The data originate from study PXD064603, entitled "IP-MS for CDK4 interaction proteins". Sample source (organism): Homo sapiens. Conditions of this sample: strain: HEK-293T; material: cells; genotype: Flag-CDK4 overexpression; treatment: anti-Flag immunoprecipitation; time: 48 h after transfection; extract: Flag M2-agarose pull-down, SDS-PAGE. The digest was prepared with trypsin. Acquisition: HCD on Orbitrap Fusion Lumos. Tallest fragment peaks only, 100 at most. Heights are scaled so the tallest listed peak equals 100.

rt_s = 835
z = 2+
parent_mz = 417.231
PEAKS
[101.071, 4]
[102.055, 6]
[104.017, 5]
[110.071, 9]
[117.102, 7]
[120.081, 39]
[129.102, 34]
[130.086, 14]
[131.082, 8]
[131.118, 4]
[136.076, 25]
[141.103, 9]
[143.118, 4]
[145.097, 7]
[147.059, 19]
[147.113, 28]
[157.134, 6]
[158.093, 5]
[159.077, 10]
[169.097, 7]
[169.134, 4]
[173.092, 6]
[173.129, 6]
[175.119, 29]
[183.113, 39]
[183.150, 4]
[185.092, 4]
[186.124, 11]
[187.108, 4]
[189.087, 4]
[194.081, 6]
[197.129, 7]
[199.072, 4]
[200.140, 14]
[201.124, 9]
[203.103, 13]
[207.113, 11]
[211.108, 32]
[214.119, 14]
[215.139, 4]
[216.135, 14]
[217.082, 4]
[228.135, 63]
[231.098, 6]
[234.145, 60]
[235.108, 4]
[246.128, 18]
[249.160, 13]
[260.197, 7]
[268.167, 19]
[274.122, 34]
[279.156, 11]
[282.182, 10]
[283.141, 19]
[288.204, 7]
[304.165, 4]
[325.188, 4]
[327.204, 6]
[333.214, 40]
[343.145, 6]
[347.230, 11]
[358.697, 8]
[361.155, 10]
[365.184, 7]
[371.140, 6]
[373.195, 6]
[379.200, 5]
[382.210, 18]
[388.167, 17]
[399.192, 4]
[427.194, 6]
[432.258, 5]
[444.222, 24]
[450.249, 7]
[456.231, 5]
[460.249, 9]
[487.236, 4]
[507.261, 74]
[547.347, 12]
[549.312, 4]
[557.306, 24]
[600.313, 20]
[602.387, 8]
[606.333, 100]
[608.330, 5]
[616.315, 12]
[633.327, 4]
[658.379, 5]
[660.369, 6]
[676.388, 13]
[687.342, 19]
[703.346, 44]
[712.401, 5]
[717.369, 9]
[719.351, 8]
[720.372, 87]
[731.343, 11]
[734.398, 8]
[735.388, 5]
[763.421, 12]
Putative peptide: LNVC[Propionamide]VSK 90%
Theoretical neutral mass: 832.4477 Da
Matched intensity: 51%
Bond coverage: 6 of 6
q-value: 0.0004
Observed mass: 832.447 Da
Order not shown by the fragments: none
Explained peaks: 606.333: y5, 720.372: y6, 507.261: y4, 228.135: b2, 234.145: y2, 703.346: y6-NH3, 333.214: y3, 274.122: internal VC[Propionamide], 129.102: y1-H2O, 211.108: b2-NH3, 147.113: y1, 600.313: b5, 246.128: internal VC[Propionamide]-CO, 388.167: internal NVC[Propionamide], 130.086: y1-NH3, 200.140: a2, 216.135: y2-H2O, 214.119: internal NV, 186.124: internal NV-CO, 361.155: internal C[Propionamide]VS, 169.097: internal VS-H2O, 327.204: b3, 343.145: internal C[Propionamide]VS-H2O, 487.236: internal NVC[Propionamide]V, 187.108: internal VS